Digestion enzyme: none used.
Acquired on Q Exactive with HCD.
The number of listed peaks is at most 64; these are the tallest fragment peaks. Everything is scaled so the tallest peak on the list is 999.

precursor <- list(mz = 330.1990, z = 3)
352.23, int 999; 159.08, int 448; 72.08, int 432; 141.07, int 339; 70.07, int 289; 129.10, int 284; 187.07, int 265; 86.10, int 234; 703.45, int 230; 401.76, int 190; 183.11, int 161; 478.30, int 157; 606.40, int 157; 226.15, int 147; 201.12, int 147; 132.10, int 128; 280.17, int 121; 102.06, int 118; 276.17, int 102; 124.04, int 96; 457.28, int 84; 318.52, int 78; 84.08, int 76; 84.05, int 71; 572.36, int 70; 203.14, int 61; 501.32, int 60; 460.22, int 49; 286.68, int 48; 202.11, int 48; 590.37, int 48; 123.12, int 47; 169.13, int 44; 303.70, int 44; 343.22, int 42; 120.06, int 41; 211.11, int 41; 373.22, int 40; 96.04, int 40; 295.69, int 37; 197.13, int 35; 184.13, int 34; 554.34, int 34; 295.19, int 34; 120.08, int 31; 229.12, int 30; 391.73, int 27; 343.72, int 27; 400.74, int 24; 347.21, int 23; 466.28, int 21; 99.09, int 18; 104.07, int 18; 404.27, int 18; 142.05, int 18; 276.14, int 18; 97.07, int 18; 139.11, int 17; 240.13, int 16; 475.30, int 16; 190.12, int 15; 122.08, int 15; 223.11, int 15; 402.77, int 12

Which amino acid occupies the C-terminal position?
Leucine or isoleucine, written L/I.

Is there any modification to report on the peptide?
No modification to report.

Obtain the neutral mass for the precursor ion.
Neutral mass: 987.575 Da; formula: (m/z − 1.00728) × 3.

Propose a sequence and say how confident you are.
GEVPKFKAL, 0.99

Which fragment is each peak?
ion	m/z
P immonium	70.07
V immonium	72.08
E-H2O immonium	84.05
K-NH3 immonium	84.08
L/I immonium	86.10
E immonium	102.06
F immonium	120.08
y1	132.10
a2	159.08
int. VP-CO	169.13
b2	187.07
int. VP	197.13
int. EV-CO	201.12
y2	203.14
int. EV-H2O	211.11
int. PK	226.15
int. EV	229.12
int. KF	276.17
y5-NH3(2+)	295.19
y5(2+)	303.70
y6-NH3(2+)	343.72
int. FKA	347.21
y6(2+)	352.23
int. PKF	373.22
y7(2+)	401.76
int. KFK	404.27
y8-H2O(2+)	457.28
y8(2+)	466.28
int. KFKA	475.30
y4	478.30
int. PKFK	501.32
int. PKFKA	572.36
y5	606.40
y6	703.45

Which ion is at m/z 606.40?
The peak at m/z 606.40 is y5: the last 5 residues (KFKAL), charge 1+.

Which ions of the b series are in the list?
b2.

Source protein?
Targeting protein for Xklp2 (TPX2, Q9ULW0), residues 561 to 569.